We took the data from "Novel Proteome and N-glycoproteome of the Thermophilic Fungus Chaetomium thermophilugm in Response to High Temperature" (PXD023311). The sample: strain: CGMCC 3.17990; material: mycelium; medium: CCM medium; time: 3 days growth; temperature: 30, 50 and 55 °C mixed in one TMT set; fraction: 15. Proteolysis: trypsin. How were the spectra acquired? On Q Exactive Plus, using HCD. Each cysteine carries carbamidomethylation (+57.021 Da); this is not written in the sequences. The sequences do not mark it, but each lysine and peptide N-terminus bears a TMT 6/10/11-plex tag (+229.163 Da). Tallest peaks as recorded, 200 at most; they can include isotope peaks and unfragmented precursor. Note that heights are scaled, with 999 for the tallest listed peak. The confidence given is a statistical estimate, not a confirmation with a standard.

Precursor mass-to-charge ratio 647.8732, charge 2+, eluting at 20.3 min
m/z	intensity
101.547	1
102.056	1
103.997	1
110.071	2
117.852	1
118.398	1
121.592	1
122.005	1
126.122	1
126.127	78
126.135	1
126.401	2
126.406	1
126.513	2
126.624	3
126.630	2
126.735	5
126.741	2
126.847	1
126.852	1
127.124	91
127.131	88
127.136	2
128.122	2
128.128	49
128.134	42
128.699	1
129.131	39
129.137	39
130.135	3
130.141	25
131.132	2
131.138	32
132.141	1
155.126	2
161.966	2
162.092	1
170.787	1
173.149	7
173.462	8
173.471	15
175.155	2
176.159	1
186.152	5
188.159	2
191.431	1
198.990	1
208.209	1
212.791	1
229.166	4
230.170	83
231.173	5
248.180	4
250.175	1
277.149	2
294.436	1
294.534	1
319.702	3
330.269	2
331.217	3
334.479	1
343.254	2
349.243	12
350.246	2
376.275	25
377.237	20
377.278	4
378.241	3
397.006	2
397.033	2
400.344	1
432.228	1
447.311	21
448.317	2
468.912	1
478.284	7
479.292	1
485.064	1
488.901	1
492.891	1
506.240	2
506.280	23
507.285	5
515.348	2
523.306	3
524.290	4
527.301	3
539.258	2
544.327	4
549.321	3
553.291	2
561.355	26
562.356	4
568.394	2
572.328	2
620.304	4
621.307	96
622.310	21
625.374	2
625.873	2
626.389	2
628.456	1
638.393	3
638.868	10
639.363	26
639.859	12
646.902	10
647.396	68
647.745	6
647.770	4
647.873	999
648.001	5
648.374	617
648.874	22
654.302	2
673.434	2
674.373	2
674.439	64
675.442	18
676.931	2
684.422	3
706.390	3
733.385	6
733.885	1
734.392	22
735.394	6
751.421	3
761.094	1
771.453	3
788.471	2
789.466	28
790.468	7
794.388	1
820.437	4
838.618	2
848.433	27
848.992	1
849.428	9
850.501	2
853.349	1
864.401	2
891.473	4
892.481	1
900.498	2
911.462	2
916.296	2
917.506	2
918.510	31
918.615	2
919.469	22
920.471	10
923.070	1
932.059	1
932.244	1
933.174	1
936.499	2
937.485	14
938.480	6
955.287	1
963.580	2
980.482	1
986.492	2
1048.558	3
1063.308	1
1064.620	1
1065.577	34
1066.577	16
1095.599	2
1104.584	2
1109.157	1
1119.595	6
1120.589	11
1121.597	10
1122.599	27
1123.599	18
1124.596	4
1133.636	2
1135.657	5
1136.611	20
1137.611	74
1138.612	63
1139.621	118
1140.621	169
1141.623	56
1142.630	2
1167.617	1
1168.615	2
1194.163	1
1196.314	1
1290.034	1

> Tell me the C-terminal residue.
The residue is lysine (K).

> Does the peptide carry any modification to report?
None to report.

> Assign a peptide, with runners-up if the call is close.
* FEDLNAK - 0.99

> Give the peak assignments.
imm. E 102.056, reporter ion 126.122, reporter ion 126.127, reporter ion 126.135, reporter ion 127.124, reporter ion 127.131, reporter ion 127.136, reporter ion 128.122, reporter ion 128.128, reporter ion 128.134, reporter ion 129.131, reporter ion 129.137, reporter ion 130.135, reporter ion 130.141, reporter ion 131.132, reporter ion 131.138, reporter ion isotope 132.141, intact tag 230.170, intact tag isotope 231.173, a1 349.243, a1 isotope 350.246, y1 376.275, b1 377.237, y1 isotope 377.278, b1 isotope 378.241, y2 447.311, y2 isotope 448.317, a2 478.284, a2 isotope 479.292, b2 506.280, b2 isotope 507.285, y3-NH3 544.327, y3 561.355, y3 isotope 562.356, b3 621.307, b3 isotope 622.310, precursor-H2O^2 638.868, precursor-NH3^2 639.363, precursor-NH3^2 isotope 639.859, precursor^2 647.873, precursor^2 isotope 648.374, precursor^2 2nd isotope 648.874, y4 674.439, y4 isotope 675.442, b4 734.392, b4 isotope 735.394, y5-H2O 771.453, y5 789.466, y5 isotope 790.468, a5 820.437, b5 848.433, a6 891.473, a6 isotope 892.481, y6-H2O 900.498, y6 918.510, b6 919.469, b6 isotope 920.471

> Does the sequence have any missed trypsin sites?
Zero.